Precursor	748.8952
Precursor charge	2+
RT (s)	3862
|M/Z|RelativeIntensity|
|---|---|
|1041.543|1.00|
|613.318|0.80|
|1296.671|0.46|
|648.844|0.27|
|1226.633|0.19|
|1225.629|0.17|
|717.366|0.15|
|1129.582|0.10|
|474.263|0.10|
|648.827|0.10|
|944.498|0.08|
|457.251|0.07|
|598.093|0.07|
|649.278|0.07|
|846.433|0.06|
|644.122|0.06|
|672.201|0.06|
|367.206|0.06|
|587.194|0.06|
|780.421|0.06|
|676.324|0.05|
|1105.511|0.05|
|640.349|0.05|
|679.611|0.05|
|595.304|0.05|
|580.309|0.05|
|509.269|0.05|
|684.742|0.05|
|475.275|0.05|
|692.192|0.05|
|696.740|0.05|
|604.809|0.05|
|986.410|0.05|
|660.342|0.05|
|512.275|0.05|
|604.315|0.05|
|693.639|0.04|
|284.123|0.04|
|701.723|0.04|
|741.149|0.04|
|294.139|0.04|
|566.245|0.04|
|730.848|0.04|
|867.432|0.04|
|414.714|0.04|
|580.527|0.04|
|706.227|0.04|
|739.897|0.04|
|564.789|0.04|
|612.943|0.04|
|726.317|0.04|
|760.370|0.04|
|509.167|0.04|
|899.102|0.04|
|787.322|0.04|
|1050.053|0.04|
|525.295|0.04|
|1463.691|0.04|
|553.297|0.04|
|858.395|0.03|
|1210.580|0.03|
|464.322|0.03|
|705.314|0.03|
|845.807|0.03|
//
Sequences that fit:
1. LSAPSPVQGWEGIR [very high]
Chemical formula: C67H105N19O20
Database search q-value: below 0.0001
Order not fixed by the main ion series: L1-S2, V7-Q8, E11-R14
Peaks accounted for:
474.26,y4+
660.34,y5+
717.37,y6+
944.50,y8+
1041.54,y9+
564.79,y10++
1225.63,y11+
613.32,y11++
1296.67,y12+
648.84,y12++
553.30,b6+
780.42,b8+
512.28,y9-H2O++
604.32,y11-H2O++
604.81,y11-NH3++
739.90,precursor-H2O++
509.27,internal-PSPVQ
1226.63,y11+ isotope

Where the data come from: Protease for the digest: trypsin. Instrument for these spectra: timsTOF Pro.